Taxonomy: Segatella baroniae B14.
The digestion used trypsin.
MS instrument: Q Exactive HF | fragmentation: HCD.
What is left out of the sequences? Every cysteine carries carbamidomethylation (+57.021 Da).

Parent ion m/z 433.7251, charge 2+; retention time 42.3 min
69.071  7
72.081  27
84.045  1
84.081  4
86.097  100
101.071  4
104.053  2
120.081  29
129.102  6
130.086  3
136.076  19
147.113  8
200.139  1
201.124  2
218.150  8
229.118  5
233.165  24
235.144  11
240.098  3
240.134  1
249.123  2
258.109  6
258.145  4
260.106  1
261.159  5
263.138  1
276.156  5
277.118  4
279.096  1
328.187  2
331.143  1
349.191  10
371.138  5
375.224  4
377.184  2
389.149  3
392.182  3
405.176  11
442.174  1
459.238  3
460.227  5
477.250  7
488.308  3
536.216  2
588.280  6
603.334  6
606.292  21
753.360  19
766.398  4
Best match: IFEQMAK
Probability: 0.99
Modifications: none
Mass error: -1.3 ppm
Explained intensity: 75%
Cleavages seen: 6 of 6
Protein match: 2-dehydro-3-deoxygluconokinase (PBR_1316, D8DWR0)
Protein's organism: Segatella baroniae
Peak assignments: 86.097 -> immonium L/I | 120.081 -> immonium F | 233.165 -> a2 | 606.292 -> y5 | 753.360 -> y6 | 405.176 -> internal-FEQ | 349.191 -> y3 | 147.113 -> y1 | 218.150 -> y2 | 477.250 -> y4 | 588.280 -> y5-H2O | 258.109 -> internal-EQ | 129.102 -> y1-H2O | 460.227 -> y4-NH3 | 371.138 -> internal-EQM-H2O | 261.159 -> b2 | 101.071 -> immonium Q | 277.118 -> internal-FE | 84.081 -> immonium K-NH3 | 130.086 -> y1-NH3 | 389.149 -> internal-EQM | 240.098 -> internal-EQ-H2O | 459.238 -> y4-H2O | 201.124 -> y2-NH3 | 104.053 -> immonium M | 536.216 -> internal-FEQM | 249.123 -> internal-FE-CO | 377.184 -> y6^2+ | 331.143 -> internal-QMA | 260.106 -> internal-QM | 200.139 -> y2-H2O | 84.045 -> immonium E-H2O
Another precursor seems to contribute: VYDIVEK (2+), giving 263.138 -> b2 | 276.156 -> y2 | 375.224 -> y3 | 488.308 -> y4 | 603.334 -> y5 | 766.398 -> y6